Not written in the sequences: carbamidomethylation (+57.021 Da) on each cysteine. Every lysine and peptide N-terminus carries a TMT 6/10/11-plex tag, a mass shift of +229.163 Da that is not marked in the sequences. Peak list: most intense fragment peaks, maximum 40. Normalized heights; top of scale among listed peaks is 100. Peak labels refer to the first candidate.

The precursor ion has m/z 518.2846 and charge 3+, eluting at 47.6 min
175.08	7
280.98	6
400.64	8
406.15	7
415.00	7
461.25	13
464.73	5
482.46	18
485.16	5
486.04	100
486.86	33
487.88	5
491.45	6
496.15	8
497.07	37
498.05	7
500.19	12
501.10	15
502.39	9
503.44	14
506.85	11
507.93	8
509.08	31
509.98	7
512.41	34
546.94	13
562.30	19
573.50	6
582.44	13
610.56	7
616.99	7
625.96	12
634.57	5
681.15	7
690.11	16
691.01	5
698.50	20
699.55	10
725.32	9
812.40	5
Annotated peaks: 175.08 = y1 | 461.25 = y4 | 562.30 = y5 | 725.32 = y6 | 812.40 = y7 | 415.00 = b5++ | 546.94 = b7++ | 582.44 = b8++ | 625.96 = b9++ | 690.11 = b10++ | 482.46 = b2-NH3 | 573.50 = b8-H2O++ | 616.99 = b9-H2O++ | 512.41 = p-H2O+++
Peptide call: RLQNSYTASQR
Confidence: firm
Alternative assignments: none close
Mods: only the fixed ones; Elemental formula: C62[13C]4H110N21[15N]O21; Theoretical neutral mass: 1551.8320 Da; Error: -0.0 ppm; Intensity explained: 31%; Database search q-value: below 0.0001; Source protein: Tight junction-associated protein 1 (TJAP1, Q5JTD0); Protein positions: 97-107; Observed mass: 1551.832 Da; Residues whose order the peaks leave open: R1-N4

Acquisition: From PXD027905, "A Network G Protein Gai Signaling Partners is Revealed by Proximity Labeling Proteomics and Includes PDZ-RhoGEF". The sample was obtained from Homo sapiens. The proteins had been digested by trypsin. Which instrument and fragmentation? Orbitrap Fusion and CID. MS2 resolution: low (0.5 m/z tolerance).